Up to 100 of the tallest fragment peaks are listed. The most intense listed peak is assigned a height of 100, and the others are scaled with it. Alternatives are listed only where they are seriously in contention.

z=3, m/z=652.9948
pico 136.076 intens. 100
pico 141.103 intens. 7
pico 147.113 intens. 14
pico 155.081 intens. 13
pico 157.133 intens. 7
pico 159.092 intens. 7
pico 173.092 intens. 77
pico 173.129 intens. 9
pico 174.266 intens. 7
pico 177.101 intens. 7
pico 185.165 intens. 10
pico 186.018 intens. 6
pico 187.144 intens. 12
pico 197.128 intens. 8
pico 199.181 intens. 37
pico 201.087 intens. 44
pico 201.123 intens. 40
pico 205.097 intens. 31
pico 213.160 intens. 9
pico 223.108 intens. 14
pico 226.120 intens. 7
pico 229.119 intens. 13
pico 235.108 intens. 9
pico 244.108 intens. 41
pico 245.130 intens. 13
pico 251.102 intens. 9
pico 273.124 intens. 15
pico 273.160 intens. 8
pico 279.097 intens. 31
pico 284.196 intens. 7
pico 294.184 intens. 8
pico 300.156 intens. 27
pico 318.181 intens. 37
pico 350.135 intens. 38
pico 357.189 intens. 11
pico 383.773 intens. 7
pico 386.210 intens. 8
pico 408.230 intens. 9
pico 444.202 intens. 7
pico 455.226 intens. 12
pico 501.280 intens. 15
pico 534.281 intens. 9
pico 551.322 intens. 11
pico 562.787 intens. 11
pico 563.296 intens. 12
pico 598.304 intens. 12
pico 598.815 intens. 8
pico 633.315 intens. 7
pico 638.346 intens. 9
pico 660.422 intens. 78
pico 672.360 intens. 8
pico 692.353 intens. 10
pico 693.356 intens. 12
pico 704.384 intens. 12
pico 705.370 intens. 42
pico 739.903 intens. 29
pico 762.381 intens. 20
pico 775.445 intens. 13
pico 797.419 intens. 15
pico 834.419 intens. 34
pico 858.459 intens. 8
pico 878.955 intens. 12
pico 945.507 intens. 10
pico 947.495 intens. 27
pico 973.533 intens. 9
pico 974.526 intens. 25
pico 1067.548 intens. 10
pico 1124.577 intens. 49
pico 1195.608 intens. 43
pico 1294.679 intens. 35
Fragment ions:
* 136.076 = imm. Y
* 660.422 = y5
* 173.092 = a2
* 1124.577 = y9
* 201.087 = b2
* 1195.608 = y10
* 350.135 = int. YDA
* 1294.679 = y11
* 279.097 = int. YD
* 739.903 = y13++
* 300.156 = int. DAL
* 797.419 = y14++
* 147.113 = y1
* 245.130 = int. PF
* 775.445 = y6
* 704.384 = y12++
* 598.304 = y10++
* 878.955 = y15++
* 562.787 = y9++
* 1067.548 = y8
* 185.165 = int. LV-CO
* 213.160 = int. LV
* 534.281 = y8++
* 251.102 = int. YD-CO
* 284.196 = int. ALV
Proposed peptide: AEYDALVAGYEDPFRLK
Assignment confidence: 99%
Other possibilities: -
Modified residues: none
Elemental formula: C90H133N21O28
Precursor error: -0.2 ppm
Explained intensity: 51%
Cleavages seen: 11 of 16
Protein: Cytochrome c oxidase subunit 5B, mitochondrial (NEMVEDRAFT_v1g116927, A7SG22)
Residues: 9-25
Taxon: Nematostella vectensis
Neutral mass: 1955.963 Da
Residues whose order the peaks leave open: A1-E2, Y10-E11, P13-L16

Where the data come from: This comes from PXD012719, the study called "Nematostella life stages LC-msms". Species: Nematostella vectensis. Digest: trypsin. Which instrument? Q Exactive. Fragments with a clear isotope pattern were recalculated as singly charged ions.